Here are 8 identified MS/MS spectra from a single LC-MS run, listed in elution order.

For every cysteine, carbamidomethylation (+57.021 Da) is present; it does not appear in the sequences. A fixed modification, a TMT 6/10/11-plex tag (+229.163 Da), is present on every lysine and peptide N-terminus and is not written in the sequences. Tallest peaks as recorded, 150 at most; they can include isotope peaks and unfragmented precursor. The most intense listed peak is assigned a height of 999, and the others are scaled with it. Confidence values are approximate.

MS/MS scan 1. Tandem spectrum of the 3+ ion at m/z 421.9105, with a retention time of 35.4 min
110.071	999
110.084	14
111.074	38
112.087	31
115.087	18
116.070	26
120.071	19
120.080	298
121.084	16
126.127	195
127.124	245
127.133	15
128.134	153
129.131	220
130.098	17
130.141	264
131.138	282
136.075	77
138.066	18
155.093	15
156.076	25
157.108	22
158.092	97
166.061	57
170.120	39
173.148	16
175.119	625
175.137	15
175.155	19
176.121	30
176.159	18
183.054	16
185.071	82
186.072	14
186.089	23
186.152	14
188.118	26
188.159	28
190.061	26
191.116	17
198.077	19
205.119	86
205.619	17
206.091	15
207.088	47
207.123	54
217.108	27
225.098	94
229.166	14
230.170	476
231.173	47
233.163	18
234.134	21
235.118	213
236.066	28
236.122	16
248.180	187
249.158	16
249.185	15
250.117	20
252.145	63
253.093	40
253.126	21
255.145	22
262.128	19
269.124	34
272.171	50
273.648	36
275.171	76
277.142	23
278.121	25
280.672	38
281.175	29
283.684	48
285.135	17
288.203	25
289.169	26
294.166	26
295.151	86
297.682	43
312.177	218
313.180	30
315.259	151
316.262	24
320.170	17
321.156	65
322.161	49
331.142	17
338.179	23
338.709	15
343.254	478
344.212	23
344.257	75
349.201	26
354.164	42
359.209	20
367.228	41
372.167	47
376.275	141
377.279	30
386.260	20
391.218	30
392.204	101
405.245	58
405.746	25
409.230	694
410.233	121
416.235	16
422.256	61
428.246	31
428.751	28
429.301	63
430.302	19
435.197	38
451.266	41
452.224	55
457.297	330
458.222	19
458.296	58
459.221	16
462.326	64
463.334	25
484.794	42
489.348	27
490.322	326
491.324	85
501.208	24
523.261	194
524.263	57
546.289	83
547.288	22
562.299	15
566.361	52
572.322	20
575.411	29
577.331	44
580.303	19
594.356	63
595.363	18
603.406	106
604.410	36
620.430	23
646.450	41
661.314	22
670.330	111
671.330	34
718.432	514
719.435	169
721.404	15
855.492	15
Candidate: LFLDHPHR
Confidence: 0.99
What each peak is:
* 110.07 = imm. H
* 409.23 = y3+
* 175.12 = y1+
* 718.43 = b4+
* 343.25 = b1+
* 230.17 = intact tag
* 490.32 = b2+
* 120.08 = imm. F
* 131.14 = reporter ion
* 130.14 = reporter ion
* 127.12 = reporter ion
* 129.13 = reporter ion
* 312.18 = y2+
* 235.12 = int HP
* 126.13 = reporter ion
* 719.44 = b4+ isotope
* 128.13 = reporter ion
* 315.26 = a1+
* 410.23 = y3+ isotope
* 603.41 = b3+
* 392.20 = y3-NH3+
* 158.09 = y1-NH3+
* 225.10 = int DH-CO
* 205.12 = y3++
* 295.15 = y2-NH3+
* 491.32 = b2+ isotope
* 546.29 = y4+
* 344.26 = b1+ isotope
* 462.33 = a2+
* 207.12 = int HP-CO
* 231.17 = intact tag isotope
* 253.09 = int DH
* 111.07 = imm. H isotope
* 273.65 = y4++
* 604.41 = b3+ isotope
* 112.09 = imm. R-NH3
* 428.25 = b5++
* 391.22 = y3-H2O+
* 176.12 = y1+ isotope
* 313.18 = y2+ isotope
* 575.41 = a3+
* 428.75 = b5++ isotope
* 294.17 = y2-H2O+
* 463.33 = a2+ isotope
* 316.26 = a1+ isotope
* 661.31 = y5+
* 157.11 = y1-H2O+
* 547.29 = y4+ isotope
* 205.62 = y3++ isotope
* 416.24 = parent-NH3+++
* 236.12 = int HP isotope
* 121.08 = imm. F isotope
* 855.49 = b5+
* 127.13 = reporter ion

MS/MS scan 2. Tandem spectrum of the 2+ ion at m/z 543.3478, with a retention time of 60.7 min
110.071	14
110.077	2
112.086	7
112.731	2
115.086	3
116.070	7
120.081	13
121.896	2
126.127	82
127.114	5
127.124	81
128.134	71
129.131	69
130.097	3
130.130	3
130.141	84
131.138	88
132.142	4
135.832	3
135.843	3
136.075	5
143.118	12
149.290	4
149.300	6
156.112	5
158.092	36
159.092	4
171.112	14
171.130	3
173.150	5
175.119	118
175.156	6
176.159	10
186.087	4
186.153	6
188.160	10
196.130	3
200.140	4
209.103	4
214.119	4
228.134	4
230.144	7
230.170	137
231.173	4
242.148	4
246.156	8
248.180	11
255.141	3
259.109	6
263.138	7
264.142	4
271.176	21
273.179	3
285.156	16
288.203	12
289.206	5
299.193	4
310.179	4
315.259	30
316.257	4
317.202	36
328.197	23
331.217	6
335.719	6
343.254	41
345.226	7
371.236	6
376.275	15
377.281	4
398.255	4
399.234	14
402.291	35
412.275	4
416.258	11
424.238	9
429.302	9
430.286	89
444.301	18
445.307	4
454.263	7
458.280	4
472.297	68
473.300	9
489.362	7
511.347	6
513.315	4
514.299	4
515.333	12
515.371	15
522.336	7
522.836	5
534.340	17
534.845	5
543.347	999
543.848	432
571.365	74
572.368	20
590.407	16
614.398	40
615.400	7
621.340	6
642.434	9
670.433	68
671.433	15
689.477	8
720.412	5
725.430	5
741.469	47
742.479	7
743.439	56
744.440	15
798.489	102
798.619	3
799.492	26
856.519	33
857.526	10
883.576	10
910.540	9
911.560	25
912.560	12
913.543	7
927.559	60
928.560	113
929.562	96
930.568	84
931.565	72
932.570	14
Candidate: LEVVAGLR
Confidence: 0.99
What each peak is:
* 543.35 = parent++
* 543.85 = parent++ isotope
* 230.17 = intact tag
* 175.12 = y1+
* 798.49 = b6+
* 131.14 = reporter ion
* 130.14 = reporter ion
* 126.13 = reporter ion
* 127.12 = reporter ion
* 571.37 = b3+
* 128.13 = reporter ion
* 129.13 = reporter ion
* 472.30 = b2+
* 670.43 = b4+
* 743.44 = y7+
* 741.47 = b5+
* 343.25 = b1+
* 614.40 = y6+
* 158.09 = y1-NH3+
* 315.26 = a1+
* 799.49 = b6+ isotope
* 328.20 = y3-NH3+
* 271.18 = y2-NH3+
* 572.37 = b3+ isotope
* 444.30 = a2+
* 534.34 = parent-H2O++
* 671.43 = b4+ isotope
* 744.44 = y7+ isotope
* 171.11 = int VA
* 399.23 = y4-NH3+
* 143.12 = int VA-CO
* 515.33 = y5+
* 288.20 = y2+
* 416.26 = y4+
* 642.43 = a4+
* 473.30 = b2+ isotope
* 112.09 = imm. R-NH3
* 742.48 = b5+ isotope
* 615.40 = y6+ isotope
* 345.23 = y3+
* 725.43 = y7-H2O+
* 534.85 = parent-H2O++ isotope
* 242.15 = int AGL
* 231.17 = intact tag isotope
* 445.31 = a2+ isotope
* 228.13 = int VAG
* 132.14 = reporter ion isotope
* 299.19 = y6-NH3++
* 130.13 = reporter ion

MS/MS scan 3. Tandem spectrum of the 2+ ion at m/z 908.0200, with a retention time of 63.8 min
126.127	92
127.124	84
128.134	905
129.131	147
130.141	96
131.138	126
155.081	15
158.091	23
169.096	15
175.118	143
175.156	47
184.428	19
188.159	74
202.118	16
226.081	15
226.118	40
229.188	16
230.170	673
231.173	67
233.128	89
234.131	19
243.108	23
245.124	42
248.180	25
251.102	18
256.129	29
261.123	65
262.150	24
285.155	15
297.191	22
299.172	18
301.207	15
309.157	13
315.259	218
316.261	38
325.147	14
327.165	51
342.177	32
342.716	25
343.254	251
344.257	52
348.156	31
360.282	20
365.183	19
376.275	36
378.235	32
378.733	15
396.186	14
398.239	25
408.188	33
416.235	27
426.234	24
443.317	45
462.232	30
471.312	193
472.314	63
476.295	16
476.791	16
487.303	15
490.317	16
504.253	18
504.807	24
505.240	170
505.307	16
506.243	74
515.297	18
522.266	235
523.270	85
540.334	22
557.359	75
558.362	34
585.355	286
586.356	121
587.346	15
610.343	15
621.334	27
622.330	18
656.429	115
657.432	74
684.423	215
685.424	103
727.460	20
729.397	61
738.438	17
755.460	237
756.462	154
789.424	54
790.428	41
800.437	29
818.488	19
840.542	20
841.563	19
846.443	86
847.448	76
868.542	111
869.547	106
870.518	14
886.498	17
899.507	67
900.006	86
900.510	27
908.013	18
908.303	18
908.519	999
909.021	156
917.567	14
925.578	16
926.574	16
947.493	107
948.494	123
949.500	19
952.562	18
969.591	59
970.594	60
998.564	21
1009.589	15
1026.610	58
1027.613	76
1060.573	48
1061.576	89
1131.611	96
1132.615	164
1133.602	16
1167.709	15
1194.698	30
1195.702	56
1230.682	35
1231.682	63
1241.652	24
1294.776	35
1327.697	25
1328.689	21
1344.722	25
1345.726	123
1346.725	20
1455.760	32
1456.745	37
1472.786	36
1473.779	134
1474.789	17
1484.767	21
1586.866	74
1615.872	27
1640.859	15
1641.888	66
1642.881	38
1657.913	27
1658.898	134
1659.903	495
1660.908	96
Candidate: LQNVAITGPAVPYSR
Confidence: 0.99
What each peak is:
* 128.13 = reporter ion
* 230.17 = intact tag
* 585.36 = b3+
* 343.25 = b1+
* 755.46 = b5+
* 522.27 = y4+
* 315.26 = a1+
* 684.42 = b4+
* 471.31 = b2+
* 505.24 = y4-NH3+
* 756.46 = b5+ isotope
* 129.13 = reporter ion
* 175.12 = y1+
* 131.14 = reporter ion
* 948.49 = y9+ isotope
* 586.36 = b3+ isotope
* 656.43 = a4+
* 868.54 = b6+
* 947.49 = y9+
* 869.55 = b6+ isotope
* 685.42 = b4+ isotope
* 1131.61 = y11+
* 130.14 = reporter ion
* 126.13 = reporter ion
* 233.13 = int PY-CO
* 900.01 = parent-NH3++ isotope
* 846.44 = y8+
* 523.27 = y4+ isotope
* 127.12 = reporter ion
* 847.45 = y8+ isotope
* 557.36 = a3+
* 506.24 = y4-NH3+ isotope
* 657.43 = a4+ isotope
* 899.51 = parent-NH3++
* 231.17 = intact tag isotope
* 261.12 = int PY
* 472.31 = b2+ isotope
* 970.59 = b7+ isotope
* 969.59 = b7+
* 1026.61 = b8+
* 789.42 = y7+
* 344.26 = b1+ isotope
* 327.17 = int TGPA
* 1060.57 = y10+
* 443.32 = a2+
* 245.12 = y2-NH3+
* 790.43 = y7+ isotope
* 226.12 = int GPA
* 316.26 = a1+ isotope
* 1472.79 = y14+
* 1230.68 = y12+
* 558.36 = a3+ isotope
* 408.19 = y3-NH3+
* 1455.76 = y14-NH3+
* 342.18 = int QNV
* 348.16 = int PYS
* 1194.70 = b10+
* 256.13 = int TGP
* 900.51 = parent-NH3++ 2nd isotope
* 621.33 = y5+
* 1327.70 = y13-NH3+
* 1344.72 = y13+
* 398.24 = int NVAI
* 262.15 = y2+
* 158.09 = y1-NH3+
* 243.11 = int QN
* 1328.69 = y13-NH3+ isotope
* 727.46 = a5+
* 234.13 = int PY-CO isotope
* 949.50 = y9+ 2nd isotope
* 908.01 = parent++
* 504.25 = y4-H2O+
* 251.10 = int YS
* 952.56 = b7-NH3+
* 738.44 = b5-NH3+
* 155.08 = int GP
* 169.10 = int PA
* 285.16 = int NVA
* 1009.59 = b8-NH3+

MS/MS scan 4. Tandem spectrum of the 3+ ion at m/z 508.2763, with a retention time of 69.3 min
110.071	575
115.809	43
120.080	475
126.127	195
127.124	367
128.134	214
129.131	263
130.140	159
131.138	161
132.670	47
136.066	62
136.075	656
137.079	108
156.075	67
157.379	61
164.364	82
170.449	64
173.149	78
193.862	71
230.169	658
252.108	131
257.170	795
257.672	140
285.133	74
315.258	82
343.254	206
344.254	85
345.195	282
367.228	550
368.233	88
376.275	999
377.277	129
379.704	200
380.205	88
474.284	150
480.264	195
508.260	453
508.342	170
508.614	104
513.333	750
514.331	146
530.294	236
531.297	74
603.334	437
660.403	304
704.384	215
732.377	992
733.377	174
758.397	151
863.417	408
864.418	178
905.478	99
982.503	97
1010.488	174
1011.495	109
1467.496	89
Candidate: IMEEMFHK
Confidence: 0.99
What each peak is:
* 376.28 = y1+
* 732.38 = b4+
* 257.17 = y2++
* 513.33 = y2+
* 230.17 = intact tag
* 110.07 = imm. H
* 120.08 = imm. F
* 603.33 = b3+
* 863.42 = b5+
* 127.12 = reporter ion
* 660.40 = y3+
* 129.13 = reporter ion
* 704.38 = a4+
* 128.13 = reporter ion
* 343.25 = b1+
* 126.13 = reporter ion
* 864.42 = b5+ isotope
* 733.38 = b4+ isotope
* 1010.49 = b6+
* 131.14 = reporter ion
* 130.14 = reporter ion
* 257.67 = y2++ isotope
* 377.28 = y1+ isotope
* 1011.50 = b6+ isotope
* 344.25 = b1+ isotope
* 315.26 = a1+
* 285.13 = int FH

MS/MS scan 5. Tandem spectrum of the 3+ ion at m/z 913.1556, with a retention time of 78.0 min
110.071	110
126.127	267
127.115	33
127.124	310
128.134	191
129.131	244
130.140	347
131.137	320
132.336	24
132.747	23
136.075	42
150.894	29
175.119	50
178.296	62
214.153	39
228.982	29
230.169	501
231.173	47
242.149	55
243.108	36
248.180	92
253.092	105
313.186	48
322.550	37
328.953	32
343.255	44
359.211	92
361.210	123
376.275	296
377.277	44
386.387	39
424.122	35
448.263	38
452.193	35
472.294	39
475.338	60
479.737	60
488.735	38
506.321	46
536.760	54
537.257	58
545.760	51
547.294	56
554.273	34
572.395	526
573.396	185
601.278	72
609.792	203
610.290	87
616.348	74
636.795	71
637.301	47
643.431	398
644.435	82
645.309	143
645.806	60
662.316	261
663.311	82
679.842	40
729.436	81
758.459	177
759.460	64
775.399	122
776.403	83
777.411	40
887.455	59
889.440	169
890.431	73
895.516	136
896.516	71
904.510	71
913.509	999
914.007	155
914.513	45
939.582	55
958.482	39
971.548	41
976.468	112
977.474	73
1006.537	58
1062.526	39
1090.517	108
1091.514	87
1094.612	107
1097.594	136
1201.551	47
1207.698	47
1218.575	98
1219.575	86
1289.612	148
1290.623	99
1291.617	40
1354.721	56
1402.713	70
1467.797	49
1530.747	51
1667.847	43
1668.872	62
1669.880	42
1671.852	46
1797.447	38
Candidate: MWDLNSNQAIQIAQHDAPVK
Confidence: 0.99
What each peak is:
* 572.40 = y3+
* 230.17 = intact tag
* 643.43 = y4+
* 130.14 = reporter ion
* 131.14 = reporter ion
* 127.12 = reporter ion
* 376.28 = y1+
* 126.13 = reporter ion
* 662.32 = b3+
* 129.13 = reporter ion
* 128.13 = reporter ion
* 573.40 = y3+ isotope
* 758.46 = y5+
* 889.44 = b5+
* 1289.61 = b9+
* 895.52 = y6+
* 361.21 = b1+
* 775.40 = b4+
* 976.47 = b6+
* 110.07 = imm. H
* 1090.52 = b7+
* 1094.61 = y8+
* 253.09 = int HD
* 1290.62 = b9+ isotope
* 1218.58 = b8+
* 1091.51 = b7+ isotope
* 1219.58 = b8+ isotope
* 776.40 = b4+ isotope
* 644.44 = y4+ isotope
* 977.47 = b6+ isotope
* 896.52 = y6+ isotope
* 759.46 = y5+ isotope
* 475.34 = y2+
* 547.29 = b2+
* 242.15 = int IQ
* 1530.75 = b11+
* 313.19 = int QAI
* 1201.55 = b8-NH3+
* 231.17 = intact tag isotope
* 1207.70 = y9+
* 377.28 = y1+ isotope
* 777.41 = b4+ 2nd isotope
* 1291.62 = b9+ 2nd isotope
* 214.15 = int IQ-CO
* 1062.53 = a7+
* 448.26 = y6++
* 243.11 = int NQ

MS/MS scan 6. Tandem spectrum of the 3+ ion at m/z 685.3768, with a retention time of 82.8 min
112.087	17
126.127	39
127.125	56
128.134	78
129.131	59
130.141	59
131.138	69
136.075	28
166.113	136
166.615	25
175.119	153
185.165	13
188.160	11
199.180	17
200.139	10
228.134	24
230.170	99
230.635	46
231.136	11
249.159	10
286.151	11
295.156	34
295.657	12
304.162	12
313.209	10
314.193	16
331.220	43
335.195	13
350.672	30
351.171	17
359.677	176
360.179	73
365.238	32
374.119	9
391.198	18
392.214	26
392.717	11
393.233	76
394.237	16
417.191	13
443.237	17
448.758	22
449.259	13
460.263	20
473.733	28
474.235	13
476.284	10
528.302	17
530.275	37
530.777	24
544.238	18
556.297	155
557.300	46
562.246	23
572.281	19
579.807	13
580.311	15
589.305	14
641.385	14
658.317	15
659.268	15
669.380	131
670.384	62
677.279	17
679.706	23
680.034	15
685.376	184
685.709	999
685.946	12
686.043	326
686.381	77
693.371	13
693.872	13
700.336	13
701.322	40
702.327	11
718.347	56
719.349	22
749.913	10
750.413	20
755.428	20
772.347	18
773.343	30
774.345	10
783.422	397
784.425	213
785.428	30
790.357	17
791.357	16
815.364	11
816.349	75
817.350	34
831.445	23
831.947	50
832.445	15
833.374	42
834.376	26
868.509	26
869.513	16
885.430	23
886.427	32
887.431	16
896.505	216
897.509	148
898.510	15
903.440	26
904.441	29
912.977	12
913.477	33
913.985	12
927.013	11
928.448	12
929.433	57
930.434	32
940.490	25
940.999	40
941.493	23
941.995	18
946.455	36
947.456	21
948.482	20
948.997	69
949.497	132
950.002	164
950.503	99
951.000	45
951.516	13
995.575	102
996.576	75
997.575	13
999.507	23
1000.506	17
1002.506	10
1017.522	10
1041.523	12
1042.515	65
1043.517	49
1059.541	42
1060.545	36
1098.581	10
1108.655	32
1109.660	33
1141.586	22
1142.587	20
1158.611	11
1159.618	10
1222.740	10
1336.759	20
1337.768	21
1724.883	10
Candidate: YYLNLVLIDEEERR
Confidence: 0.99
What each peak is:
* 783.42 = b4+
* 896.51 = b5+
* 784.43 = b4+ isotope
* 685.38 = parent+++
* 359.68 = y5++
* 556.30 = b2+
* 175.12 = y1+
* 897.51 = b5+ isotope
* 166.11 = y2++
* 669.38 = b3+
* 995.58 = b6+
* 230.17 = intact tag
* 128.13 = reporter ion
* 393.23 = b1+
* 996.58 = b6+ isotope
* 816.35 = y6-NH3+
* 360.18 = y5++ isotope
* 131.14 = reporter ion
* 1042.52 = y8-NH3+
* 670.38 = b3+ isotope
* 130.14 = reporter ion
* 129.13 = reporter ion
* 929.43 = y7-NH3+
* 127.13 = reporter ion
* 718.35 = y5+
* 1043.52 = y8-NH3+ isotope
* 557.30 = b2+ isotope
* 230.64 = y3++
* 331.22 = y2+
* 833.37 = y6+
* 1059.54 = y8+
* 701.32 = y5-NH3+
* 126.13 = reporter ion
* 530.28 = y8++
* 1060.55 = y8+ isotope
* 946.46 = y7+
* 295.16 = y4++
* 817.35 = y6-NH3+ isotope
* 1109.66 = b7+ isotope
* 1108.66 = b7+
* 365.24 = a1+
* 930.43 = y7-NH3+ isotope
* 350.67 = y5-H2O++
* 785.43 = b4+ 2nd isotope
* 136.08 = imm. Y
* 473.73 = y7++
* 834.38 = y6+ isotope
* 868.51 = a5+
* 166.62 = y2++ isotope
* 530.78 = y8++ isotope
* 228.13 = int LN
* 831.45 = y13++
* 1141.59 = y9-NH3+
* 719.35 = y5+ isotope
* 947.46 = y7+ isotope
* 1337.77 = b9+ isotope
* 1336.76 = b9+
* 1142.59 = y9-NH3+ isotope
* 755.43 = a4+
* 460.26 = y3+
* 572.28 = y4-NH3+
* 544.24 = int EEER
* 391.20 = int YLN
* 528.30 = a2+
* 443.24 = y3-NH3+
* 112.09 = imm. R-NH3
* 351.17 = y5-H2O++ isotope
* 869.51 = a5+ isotope
* 314.19 = y2-NH3+
* 394.24 = b1+ isotope
* 898.51 = b5+ 2nd isotope
* 580.31 = y9++ isotope
* 589.31 = y4+
* 641.39 = a3+
* 693.37 = y11++
* 700.34 = y5-H2O+
* 579.81 = y9++
* 693.87 = y11++ isotope
* 474.24 = y7++ isotope
* 997.58 = b6+ 2nd isotope
* 417.19 = y6++
* 928.45 = y7-H2O+
* 1041.52 = y8-H2O+
* 295.66 = y4++ isotope
* 702.33 = y5-NH3+ isotope
* 286.15 = y4-H2O++
* 1158.61 = y9+
* 231.14 = y3++ isotope
* 815.36 = y6-H2O+
* 1159.62 = y9+ isotope
* 749.91 = y12++
* 200.14 = int LN-CO
* 313.21 = y2-H2O+
* 374.12 = int DEE

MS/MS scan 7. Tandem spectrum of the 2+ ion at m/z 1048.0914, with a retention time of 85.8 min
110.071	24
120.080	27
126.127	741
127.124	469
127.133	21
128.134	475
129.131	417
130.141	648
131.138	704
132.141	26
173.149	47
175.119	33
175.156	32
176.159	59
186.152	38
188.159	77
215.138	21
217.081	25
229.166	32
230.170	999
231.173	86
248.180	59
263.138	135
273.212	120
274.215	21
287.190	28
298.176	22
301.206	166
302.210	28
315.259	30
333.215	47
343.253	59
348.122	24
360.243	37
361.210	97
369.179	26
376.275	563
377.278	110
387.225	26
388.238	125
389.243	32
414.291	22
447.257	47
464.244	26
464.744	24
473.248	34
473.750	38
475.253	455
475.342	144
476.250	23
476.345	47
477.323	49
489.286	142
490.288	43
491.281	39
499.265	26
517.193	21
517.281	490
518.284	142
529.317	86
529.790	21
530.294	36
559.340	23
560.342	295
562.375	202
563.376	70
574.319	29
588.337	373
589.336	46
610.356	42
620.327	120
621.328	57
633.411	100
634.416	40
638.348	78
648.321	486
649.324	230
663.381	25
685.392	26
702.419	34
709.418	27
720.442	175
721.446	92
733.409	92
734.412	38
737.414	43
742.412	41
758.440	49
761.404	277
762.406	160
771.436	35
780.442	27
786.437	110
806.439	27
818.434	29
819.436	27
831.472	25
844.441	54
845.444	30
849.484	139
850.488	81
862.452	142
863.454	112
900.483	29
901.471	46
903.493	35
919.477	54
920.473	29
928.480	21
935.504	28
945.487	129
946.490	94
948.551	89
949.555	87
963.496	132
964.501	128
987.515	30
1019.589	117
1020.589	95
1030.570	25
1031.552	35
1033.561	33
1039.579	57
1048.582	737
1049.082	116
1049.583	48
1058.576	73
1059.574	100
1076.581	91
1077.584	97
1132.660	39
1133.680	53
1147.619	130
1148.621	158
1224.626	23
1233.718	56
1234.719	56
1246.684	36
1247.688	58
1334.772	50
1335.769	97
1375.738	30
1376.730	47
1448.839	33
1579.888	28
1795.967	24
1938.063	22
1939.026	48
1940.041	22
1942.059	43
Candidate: ASEMITTLAVESASVK
Confidence: 0.99
What each peak is:
* 230.17 = intact tag
* 126.13 = reporter ion
* 1048.58 = a8+
* 131.14 = reporter ion
* 130.14 = reporter ion
* 376.28 = y1+
* 517.28 = b3+
* 648.32 = b4+
* 128.13 = reporter ion
* 127.12 = reporter ion
* 129.13 = reporter ion
* 761.40 = b5+
* 649.32 = b4+ isotope
* 562.38 = y3+
* 720.44 = y5+
* 301.21 = b1+
* 762.41 = b5+ isotope
* 1148.62 = b9+ isotope
* 475.34 = y2+
* 489.29 = a3+
* 862.45 = b6+
* 518.28 = b3+ isotope
* 849.48 = y6+
* 963.50 = b7+
* 1147.62 = b9+
* 945.49 = b7-H2O+
* 964.50 = b7+ isotope
* 388.24 = b2+
* 273.21 = a1+
* 620.33 = a4+
* 1019.59 = y8+
* 863.45 = b6+ isotope
* 377.28 = y1+ isotope
* 633.41 = y4+
* 1077.58 = b8+ isotope
* 1020.59 = y8+ isotope
* 946.49 = b7-H2O+ isotope
* 733.41 = a5+
* 721.45 = y5+ isotope
* 1076.58 = b8+
* 948.55 = y7+
* 949.56 = y7+ isotope
* 231.17 = intact tag isotope
* 850.49 = y6+ isotope
* 1058.58 = b8-H2O+
* 563.38 = y3+ isotope
* 1039.58 = parent-NH3++
* 621.33 = a4+ isotope
* 1233.72 = y10+
* 1234.72 = y10+ isotope
* 844.44 = b6-H2O+
* 1334.77 = y11+
* 1049.58 = a8+ isotope
* 476.35 = y2+ isotope
* 1376.73 = b11+ isotope
* 490.29 = a3+ isotope
* 634.42 = y4+ isotope
* 734.41 = a5+ isotope
* 360.24 = a2+
* 1246.68 = b10+
* 389.24 = b2+ isotope
* 845.44 = b6-H2O+ isotope
* 1375.74 = b11+
* 935.50 = a7+
* 302.21 = b1+ isotope
* 132.14 = reporter ion isotope
* 387.23 = int TTLA
* 499.27 = b3-H2O+
* 217.08 = int SE
* 831.47 = y6-H2O+
* 348.12 = int SEM
* 127.13 = reporter ion
* 215.14 = int IT
* 274.22 = a1+ isotope

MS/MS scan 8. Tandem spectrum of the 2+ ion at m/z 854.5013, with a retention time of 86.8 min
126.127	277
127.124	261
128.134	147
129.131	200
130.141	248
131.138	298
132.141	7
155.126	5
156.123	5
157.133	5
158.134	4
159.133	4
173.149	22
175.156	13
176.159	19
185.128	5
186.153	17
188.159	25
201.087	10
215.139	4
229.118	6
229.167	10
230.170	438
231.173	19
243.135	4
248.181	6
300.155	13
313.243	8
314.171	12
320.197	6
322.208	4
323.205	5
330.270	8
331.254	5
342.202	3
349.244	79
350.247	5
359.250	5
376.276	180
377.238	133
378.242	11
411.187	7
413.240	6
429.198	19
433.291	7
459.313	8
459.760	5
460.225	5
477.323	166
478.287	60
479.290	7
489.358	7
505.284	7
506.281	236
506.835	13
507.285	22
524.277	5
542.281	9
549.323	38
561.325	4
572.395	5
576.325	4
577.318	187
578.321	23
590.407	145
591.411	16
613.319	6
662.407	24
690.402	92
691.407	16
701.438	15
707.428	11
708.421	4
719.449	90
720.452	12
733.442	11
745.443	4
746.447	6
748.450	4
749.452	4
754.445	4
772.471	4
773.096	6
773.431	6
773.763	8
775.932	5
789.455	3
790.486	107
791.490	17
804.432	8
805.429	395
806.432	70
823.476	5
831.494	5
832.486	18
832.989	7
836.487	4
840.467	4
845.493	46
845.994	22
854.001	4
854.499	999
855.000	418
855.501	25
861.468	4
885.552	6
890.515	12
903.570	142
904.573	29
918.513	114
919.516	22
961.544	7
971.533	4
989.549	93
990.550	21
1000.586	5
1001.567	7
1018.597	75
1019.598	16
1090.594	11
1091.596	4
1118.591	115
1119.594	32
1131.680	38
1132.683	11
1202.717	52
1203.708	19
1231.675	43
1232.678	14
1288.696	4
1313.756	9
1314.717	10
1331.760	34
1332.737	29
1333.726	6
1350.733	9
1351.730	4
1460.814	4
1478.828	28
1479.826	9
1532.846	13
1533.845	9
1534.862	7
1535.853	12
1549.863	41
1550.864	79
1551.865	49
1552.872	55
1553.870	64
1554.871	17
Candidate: FEALDLAELTK
Confidence: 0.99
What each peak is:
* 854.50 = parent++
* 230.17 = intact tag
* 855.00 = parent++ isotope
* 805.43 = b5+
* 131.14 = reporter ion
* 126.13 = reporter ion
* 127.12 = reporter ion
* 130.14 = reporter ion
* 506.28 = b2+
* 129.13 = reporter ion
* 577.32 = b3+
* 376.28 = y1+
* 477.32 = y2+
* 128.13 = reporter ion
* 590.41 = y3+
* 903.57 = y6+
* 377.24 = b1+
* 1118.59 = b8+
* 918.51 = b6+
* 790.49 = y5+
* 989.55 = b7+
* 690.40 = b4+
* 719.45 = y4+
* 349.24 = a1+
* 1018.60 = y7+
* 806.43 = b5+ isotope
* 478.29 = a2+
* 1202.72 = y9+
* 845.49 = parent-H2O++
* 1231.68 = b9+
* 1131.68 = y8+
* 549.32 = a3+
* 1331.76 = y10+
* 1119.59 = b8+ isotope
* 904.57 = y6+ isotope
* 855.50 = parent++ 2nd isotope
* 662.41 = a4+
* 578.32 = b3+ isotope
* 507.29 = b2+ isotope
* 845.99 = parent-H2O++ isotope
* 919.52 = b6+ isotope
* 990.55 = b7+ isotope
* 429.20 = int EALD
* 231.17 = intact tag isotope
* 791.49 = y5+ isotope
* 1019.60 = y7+ isotope
* 591.41 = y3+ isotope
* 691.41 = b4+ isotope
* 701.44 = y4-H2O+
* 1232.68 = b9+ isotope
* 300.16 = int ALD
* 890.52 = a6+
* 720.45 = y4+ isotope
* 314.17 = int EAL
* 1132.68 = y8+ isotope
* 1090.59 = a8+
* 378.24 = b1+ isotope
* 201.09 = int EA
* 1314.72 = b10-H2O+
* 1313.76 = y10-H2O+
* 459.31 = y2-H2O+
* 1001.57 = y7-NH3+
* 479.29 = a2+ isotope
* 132.14 = reporter ion isotope
* 229.12 = int LD
* 885.55 = y6-H2O+
* 413.24 = int ALDL
* 359.25 = y1-NH3+
* 350.25 = a1+ isotope
* 185.13 = int AL
* 1000.59 = y7-H2O+
* 157.13 = int AL-CO
* 572.40 = y3-H2O+
* 772.47 = y5-H2O+
* 971.53 = b7-H2O+
* 215.14 = int LT
* 243.14 = int EL
* 1091.60 = a8+ isotope
* 342.20 = int LDL

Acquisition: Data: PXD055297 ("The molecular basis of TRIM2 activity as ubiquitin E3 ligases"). The study's record names Homo sapiens and Mus musculus. Proteolysis: trypsin. Fragmentation by HCD.